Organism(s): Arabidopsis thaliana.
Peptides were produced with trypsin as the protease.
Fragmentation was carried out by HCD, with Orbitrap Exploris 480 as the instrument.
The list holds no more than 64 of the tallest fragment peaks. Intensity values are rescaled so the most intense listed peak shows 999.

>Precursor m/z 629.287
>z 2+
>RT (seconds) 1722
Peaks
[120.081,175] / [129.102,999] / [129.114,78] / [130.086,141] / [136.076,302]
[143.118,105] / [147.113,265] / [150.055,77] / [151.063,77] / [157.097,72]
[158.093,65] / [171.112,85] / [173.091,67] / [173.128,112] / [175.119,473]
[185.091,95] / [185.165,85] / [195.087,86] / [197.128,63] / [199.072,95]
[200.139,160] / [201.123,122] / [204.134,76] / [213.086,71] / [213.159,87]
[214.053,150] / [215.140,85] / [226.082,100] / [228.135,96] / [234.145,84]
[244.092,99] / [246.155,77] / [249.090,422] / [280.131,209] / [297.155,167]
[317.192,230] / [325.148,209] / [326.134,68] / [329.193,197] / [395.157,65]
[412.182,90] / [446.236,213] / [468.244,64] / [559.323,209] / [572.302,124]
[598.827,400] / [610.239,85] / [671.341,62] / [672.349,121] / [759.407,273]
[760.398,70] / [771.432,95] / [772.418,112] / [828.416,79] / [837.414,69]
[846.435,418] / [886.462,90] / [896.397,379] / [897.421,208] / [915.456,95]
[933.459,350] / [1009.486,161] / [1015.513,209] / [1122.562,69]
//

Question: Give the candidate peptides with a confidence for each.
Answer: {"TM(ox)LPESDSFSK": 0.99}

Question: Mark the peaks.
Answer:
- immonium F, 120.081
- y(1)-H2O, 129.102
- y(1)-NH3, 130.086
- y(1), 147.113
- b(2)-CH4SO, 185.091
- y(2), 234.145
- b(2), 249.090
- y(4), 468.244
- y(8), 896.397
- y(9), 1009.486

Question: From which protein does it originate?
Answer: Alpha-L-fucosidase 3 (FXG1, Q9FXE5), residues 153 to 163; number of other genes with the same peptide: 2.

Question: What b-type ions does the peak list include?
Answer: b2.

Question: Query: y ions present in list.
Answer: y1, y2, y4, y8 and y9.